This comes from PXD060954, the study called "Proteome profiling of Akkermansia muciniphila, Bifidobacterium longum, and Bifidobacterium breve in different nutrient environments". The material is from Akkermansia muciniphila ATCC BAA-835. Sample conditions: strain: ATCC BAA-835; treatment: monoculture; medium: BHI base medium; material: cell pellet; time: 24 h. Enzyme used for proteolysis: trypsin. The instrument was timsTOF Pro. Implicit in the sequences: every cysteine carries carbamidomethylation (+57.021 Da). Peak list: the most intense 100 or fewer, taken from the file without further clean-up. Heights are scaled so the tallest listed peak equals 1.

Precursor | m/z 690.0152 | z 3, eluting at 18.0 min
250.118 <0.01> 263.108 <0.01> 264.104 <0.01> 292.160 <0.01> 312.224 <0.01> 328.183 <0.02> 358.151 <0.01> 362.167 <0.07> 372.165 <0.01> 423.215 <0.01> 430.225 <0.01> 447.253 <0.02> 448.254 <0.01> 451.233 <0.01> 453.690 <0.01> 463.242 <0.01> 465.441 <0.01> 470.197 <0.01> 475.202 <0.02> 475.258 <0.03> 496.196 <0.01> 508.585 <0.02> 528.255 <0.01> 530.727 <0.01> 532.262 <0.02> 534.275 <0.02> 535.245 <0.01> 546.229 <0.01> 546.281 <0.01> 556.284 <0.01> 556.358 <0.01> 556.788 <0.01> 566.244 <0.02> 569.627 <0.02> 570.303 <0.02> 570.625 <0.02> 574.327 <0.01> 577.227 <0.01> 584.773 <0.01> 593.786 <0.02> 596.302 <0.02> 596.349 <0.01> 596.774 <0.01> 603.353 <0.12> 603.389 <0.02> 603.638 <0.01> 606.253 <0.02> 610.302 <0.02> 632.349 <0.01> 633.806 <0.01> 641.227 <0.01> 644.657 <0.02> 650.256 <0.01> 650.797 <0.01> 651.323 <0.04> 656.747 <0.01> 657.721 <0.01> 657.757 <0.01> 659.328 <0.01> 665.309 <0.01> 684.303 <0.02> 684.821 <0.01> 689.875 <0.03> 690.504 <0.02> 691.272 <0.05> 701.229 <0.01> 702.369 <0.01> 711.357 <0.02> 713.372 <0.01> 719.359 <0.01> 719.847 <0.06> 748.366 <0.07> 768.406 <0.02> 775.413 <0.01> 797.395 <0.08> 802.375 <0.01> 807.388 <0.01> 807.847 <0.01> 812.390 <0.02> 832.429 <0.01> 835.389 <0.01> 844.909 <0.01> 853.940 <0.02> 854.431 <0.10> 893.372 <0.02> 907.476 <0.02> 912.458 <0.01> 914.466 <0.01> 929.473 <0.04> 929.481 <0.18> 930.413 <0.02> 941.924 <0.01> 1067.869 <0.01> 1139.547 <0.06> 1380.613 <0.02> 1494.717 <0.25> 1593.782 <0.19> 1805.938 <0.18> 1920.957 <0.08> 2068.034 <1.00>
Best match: FDVLVGHYAHPGGDPAFIR
ID confidence: 0.99
Elemental formula: C97H138N26O25
Calculated mass: 2067.0326 Da
Error: -4.3 ppm
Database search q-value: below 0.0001
Protein's organism: Akkermansia muciniphila
Neutral mass: 2067.024 Da
Residues the ladder does not order: Y8-H10, G13-D14, P15-R19
Peak annotations: 603.353 = y5, 775.413 = y7, 832.429 = y8, 929.481 = y9, 719.359 = y13++, 1494.717 = y14, 1593.782 = y15, 797.395 = y15++, 853.940 = y16++, 569.627 = y16+++, 1805.938 = y17, 1920.957 = y18, 362.167 = b3, 475.258 = b4, 574.327 = b5, 768.406 = b7, 1139.547 = b10, 912.458 = y9-NH3, 2068.034 = parent, 312.224 = int VLV, 328.183 = int DVL, 358.151 = int GHY, 372.165 = int HYA